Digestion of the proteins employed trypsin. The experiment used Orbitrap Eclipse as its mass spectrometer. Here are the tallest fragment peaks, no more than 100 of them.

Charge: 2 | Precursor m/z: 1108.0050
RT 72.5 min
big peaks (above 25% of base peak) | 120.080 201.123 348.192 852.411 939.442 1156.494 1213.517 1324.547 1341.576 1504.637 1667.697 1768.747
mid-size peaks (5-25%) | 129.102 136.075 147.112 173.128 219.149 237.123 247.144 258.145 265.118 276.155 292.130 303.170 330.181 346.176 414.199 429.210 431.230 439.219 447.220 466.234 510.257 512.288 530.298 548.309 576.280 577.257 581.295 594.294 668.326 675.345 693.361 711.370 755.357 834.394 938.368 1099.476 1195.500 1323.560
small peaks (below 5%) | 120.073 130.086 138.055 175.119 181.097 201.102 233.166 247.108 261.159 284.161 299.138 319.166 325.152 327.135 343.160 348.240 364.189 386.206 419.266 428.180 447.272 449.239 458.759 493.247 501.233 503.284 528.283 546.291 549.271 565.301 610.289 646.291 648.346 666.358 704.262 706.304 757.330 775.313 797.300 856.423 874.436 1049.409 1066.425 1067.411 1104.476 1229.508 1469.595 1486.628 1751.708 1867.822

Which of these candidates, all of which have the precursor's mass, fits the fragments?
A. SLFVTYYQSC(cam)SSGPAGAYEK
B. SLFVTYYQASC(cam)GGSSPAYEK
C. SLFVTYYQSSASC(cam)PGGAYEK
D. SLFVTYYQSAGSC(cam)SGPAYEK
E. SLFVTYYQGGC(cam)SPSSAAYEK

It's E: SLFVTYYQGGC(cam)SPSSAAYEK.

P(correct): 99%
Ion assignments:
  120.080 imm(F)
  129.102 y1-18
  130.086 y1-17
  136.075 imm(Y)
  147.112 y1
  173.128 a2
  201.123 b2
  219.149 FV-28 internal
  233.166 LF-28 internal
  237.123 TY-28 internal
  247.108 TY-18 internal
  247.144 FV internal
  258.145 y2-18
  261.159 LF internal
  265.118 TY internal
  276.155 y2
  292.130 YQ internal
  299.138 YY-28 internal
  327.135 YY internal
  330.181 b3-18
  343.160 PSSA internal
  346.176 VTY-18 internal
  348.192 b3
  364.189 VTY internal
  414.199 PSSAA internal
  428.180 TYY internal
  439.219 y3
  510.257 y4
  530.298 b5-18
  548.309 b5
  581.295 y5
  668.326 y6
  693.361 b6-18
  711.370 b6
  755.357 y7
  834.394 y8-18
  852.411 y8
  856.423 b7-18
  874.436 b7
  939.442 y9
  1099.476 y10
  1156.494 y11
  1195.500 y12-18
  1213.517 y12
  1323.560 y13-18
  1324.547 y13-17
  1341.576 y13
  1486.628 y14-18
  1504.637 y14
  1667.697 y15
  1751.708 y16-17
  1768.747 y16
  1867.822 y17